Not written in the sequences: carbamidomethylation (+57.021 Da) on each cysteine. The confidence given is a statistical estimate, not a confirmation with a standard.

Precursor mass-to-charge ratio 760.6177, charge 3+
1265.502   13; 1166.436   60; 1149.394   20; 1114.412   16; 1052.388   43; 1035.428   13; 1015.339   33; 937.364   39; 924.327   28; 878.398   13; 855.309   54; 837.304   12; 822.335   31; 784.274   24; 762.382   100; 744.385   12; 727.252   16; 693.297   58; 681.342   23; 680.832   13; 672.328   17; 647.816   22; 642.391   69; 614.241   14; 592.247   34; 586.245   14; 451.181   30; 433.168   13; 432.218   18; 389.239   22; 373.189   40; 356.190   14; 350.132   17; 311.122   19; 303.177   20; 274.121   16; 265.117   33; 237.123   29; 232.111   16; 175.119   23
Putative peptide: KCCYDGACVNN(+0.98)DETCEQR
Chance of being right: 98%
Modified residues: deamidation on N11 | Chemical formula: C86H134N28O37S4 | Theoretical neutral mass: 2278.8348 Da | Precursor mass error: -1.5 ppm | Intensity explained: 47% | Organism: Homo sapiens | Neutral mass: 2278.831 Da | Order not fixed by the main ion series: K1-D5
Peak labels: 175.119 = y_1 | 303.177 = y_2 | 432.218 = y_3 | 592.247 = y_4 | 693.297 = y_5 | 727.252 = b_5 | 784.274 = b_6 | 822.335 = y_6 | 837.304 = b_7-H2O | 855.309 = b_7 | 937.364 = y_7 | 1015.339 = b_8 | 1052.388 = y_8 | 1114.412 = b_9 | 1149.394 = y_9-NH3 | 1166.436 = y_9 | 1265.502 = y_10

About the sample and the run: The material is from Homo sapiens. Sample details: strain: K562; treatment: none (nuclear proteome); extract: nuclear extract, FASP digest; method: label-free, UPS2 spike-in. Enzyme used for proteolysis: trypsin. Note that fragmentation was by HCD.